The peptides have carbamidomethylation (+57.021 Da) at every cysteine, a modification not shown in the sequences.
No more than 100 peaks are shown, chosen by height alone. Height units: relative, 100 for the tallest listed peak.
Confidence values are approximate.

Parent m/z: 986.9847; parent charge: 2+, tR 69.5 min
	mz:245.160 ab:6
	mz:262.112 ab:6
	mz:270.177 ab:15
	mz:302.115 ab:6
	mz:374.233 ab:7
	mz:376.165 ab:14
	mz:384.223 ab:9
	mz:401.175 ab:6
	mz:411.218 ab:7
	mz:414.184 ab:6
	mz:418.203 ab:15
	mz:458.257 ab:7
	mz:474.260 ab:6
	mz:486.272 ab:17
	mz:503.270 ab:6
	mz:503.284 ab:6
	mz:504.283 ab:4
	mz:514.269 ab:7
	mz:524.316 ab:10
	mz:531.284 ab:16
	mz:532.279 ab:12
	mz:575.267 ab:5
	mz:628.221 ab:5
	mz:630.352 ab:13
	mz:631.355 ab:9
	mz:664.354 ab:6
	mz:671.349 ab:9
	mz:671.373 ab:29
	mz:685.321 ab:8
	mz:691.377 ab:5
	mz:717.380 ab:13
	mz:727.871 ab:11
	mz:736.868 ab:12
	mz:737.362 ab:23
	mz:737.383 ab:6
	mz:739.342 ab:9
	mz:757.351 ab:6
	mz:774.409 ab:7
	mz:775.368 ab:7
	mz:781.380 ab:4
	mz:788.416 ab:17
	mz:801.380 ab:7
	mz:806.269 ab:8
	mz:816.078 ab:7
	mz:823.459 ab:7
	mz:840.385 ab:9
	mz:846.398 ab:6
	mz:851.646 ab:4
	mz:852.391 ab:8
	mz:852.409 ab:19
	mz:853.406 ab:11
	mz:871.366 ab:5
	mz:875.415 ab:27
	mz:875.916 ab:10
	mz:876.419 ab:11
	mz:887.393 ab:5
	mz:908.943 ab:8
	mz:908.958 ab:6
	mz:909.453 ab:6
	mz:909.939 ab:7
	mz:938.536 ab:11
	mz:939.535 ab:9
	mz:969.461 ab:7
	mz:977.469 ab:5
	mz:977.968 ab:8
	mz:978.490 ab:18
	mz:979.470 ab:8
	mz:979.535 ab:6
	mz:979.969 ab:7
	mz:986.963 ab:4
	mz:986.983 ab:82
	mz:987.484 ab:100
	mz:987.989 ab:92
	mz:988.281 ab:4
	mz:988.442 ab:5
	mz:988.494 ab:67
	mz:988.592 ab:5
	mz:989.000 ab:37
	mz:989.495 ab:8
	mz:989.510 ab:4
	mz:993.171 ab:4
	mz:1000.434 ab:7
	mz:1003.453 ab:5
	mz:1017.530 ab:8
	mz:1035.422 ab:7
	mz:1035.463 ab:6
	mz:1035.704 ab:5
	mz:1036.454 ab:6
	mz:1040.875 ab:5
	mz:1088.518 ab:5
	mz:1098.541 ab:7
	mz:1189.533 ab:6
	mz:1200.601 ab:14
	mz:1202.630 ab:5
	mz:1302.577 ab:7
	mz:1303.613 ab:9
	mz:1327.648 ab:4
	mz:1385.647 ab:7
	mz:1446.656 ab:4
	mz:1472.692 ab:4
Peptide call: GVLNFGGETCPGLFLYTK 99%
Mods: only the fixed ones
Formula: C91H137N21O26S
Share of listed intensity explained: 22%
Bonds covered: 11 of 17
Precursor neutral mass: 1971.955 Da
Residues the ladder does not order: G1-V2, G7-T9, P11-G12, Y16-K18
Assigned peaks: 411.218 -> y3, 524.316 -> y4, 671.373 -> y5, 938.536 -> y8, 1098.541 -> y9, 1385.647 -> y12, 852.409 -> y15^2, 908.958 -> y16^2, 270.177 -> b3, 384.223 -> b4, 531.284 -> b5, 875.415 -> b9, 1035.463 -> b10, 1189.533 -> b12, 823.459 -> y7-H2O, 514.269 -> b5-NH3, 757.351 -> b8-NH3, 977.968 -> precursor-H2O^2, 978.490 -> precursor-NH3^2, 691.377 -> int. PGLFLY, 876.419 -> b9+i, 909.453 -> y16^2+i, 939.535 -> y8+i

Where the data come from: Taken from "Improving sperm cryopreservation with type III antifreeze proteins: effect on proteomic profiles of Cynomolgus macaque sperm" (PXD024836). Conditions of this sample: organism: Macaca fascicularis; material: sperm. Protein cleavage by trypsin. The instrument used was timsTOF Pro.